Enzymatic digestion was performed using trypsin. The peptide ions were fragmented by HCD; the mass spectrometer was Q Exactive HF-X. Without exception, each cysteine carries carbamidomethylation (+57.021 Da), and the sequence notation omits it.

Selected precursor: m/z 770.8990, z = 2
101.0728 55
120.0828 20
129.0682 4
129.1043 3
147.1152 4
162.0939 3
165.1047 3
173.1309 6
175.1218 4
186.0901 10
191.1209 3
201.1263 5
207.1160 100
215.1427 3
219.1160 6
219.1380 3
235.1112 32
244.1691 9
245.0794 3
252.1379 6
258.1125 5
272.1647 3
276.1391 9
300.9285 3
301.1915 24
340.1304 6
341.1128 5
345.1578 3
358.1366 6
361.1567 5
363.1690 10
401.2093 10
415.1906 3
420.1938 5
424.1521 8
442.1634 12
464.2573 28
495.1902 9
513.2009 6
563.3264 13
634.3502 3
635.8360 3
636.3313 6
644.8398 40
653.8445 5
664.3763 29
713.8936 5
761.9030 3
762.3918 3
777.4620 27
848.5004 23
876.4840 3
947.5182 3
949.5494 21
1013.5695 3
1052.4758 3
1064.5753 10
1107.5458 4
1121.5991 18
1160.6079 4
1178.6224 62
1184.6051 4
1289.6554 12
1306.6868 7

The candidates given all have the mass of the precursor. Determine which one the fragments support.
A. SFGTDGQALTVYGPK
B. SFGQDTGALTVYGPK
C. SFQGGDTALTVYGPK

Pick C, SFQGGDTALTVYGPK.

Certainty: confident, 99%
Annotation:
ion	m/z
immonium Q	101.0728
immonium F	120.0828
y1-H2O	129.1043
y1	147.1152
int(TV-CO)	173.1309
int(QG)	186.0901
int(TV)	201.1263
a2	207.1160
int(LT)	215.1427
b2	235.1112
y2	244.1691
int(FQ)	276.1391
y3	301.1915
b3-H2O	345.1578
b3	363.1690
int(DTAL)	401.2093
b4	420.1938
y4	464.2573
y5	563.3264
y13-H2O 2+	644.8398
y13 2+	653.8445
y6	664.3763
y7	777.4620
y8	848.5004
y9	949.5494
y10	1064.5753
y11	1121.5991
y12-H2O	1160.6079
y12	1178.6224
y13-NH3	1289.6554
y13	1306.6868